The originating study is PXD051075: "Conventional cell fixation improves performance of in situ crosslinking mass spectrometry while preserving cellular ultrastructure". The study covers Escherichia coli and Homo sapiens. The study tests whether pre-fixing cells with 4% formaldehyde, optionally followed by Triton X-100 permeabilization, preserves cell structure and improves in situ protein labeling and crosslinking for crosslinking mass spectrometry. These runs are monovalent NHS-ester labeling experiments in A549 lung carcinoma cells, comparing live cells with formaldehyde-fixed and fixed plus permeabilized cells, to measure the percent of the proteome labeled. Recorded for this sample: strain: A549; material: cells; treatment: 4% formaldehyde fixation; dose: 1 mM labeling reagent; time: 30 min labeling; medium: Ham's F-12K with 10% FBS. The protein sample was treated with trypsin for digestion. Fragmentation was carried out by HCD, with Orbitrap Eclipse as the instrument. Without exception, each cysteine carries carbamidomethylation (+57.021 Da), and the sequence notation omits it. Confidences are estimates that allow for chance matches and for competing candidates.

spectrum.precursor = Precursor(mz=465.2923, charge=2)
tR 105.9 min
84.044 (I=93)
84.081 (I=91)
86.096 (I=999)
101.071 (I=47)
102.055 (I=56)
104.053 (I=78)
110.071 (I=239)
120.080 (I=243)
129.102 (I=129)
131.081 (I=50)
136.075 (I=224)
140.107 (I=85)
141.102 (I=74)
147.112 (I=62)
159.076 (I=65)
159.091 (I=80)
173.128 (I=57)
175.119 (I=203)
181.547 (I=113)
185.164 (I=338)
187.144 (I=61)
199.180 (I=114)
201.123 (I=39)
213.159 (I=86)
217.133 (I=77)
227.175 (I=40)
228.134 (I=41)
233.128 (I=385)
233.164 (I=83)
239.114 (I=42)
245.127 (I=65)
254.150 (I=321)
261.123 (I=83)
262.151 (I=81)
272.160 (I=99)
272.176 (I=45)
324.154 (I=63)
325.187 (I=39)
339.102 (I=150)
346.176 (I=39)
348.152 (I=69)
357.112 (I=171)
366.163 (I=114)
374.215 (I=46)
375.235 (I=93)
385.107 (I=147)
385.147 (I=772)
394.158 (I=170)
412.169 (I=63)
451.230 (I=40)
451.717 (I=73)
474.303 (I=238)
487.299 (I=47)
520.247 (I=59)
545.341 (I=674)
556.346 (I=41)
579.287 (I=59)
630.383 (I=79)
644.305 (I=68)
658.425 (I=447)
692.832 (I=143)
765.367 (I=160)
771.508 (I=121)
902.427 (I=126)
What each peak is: 175.119 = y1, 262.151 = y2, 375.235 = y3, 474.303 = y4, 545.341 = y5, 658.425 = y6, 771.508 = y7, 159.076 = b2, 272.160 = b3, 245.127 = y2-17, 254.150 = b3-18, 131.081 = a2, 86.096 = imm L/I
Proposed sequence: ASLLAVLSR
Est. probability: 99%
Molecular formula: C41H76N12O12
Monoisotopic mass: 928.5706 Da
Precursor mass error: -0.6 ppm
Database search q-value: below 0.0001
Source protein: Torsin-4A (TOR4A, Q9NXH8)
Taxon: Homo sapiens
Residues the ladder does not order: A1-S2
Probably mixed in: VLPYPFTHHWQFER (4+), giving 213.159 = b2, 451.230 = y3, 579.287 = y4, 765.367 = y5, 902.427 = y6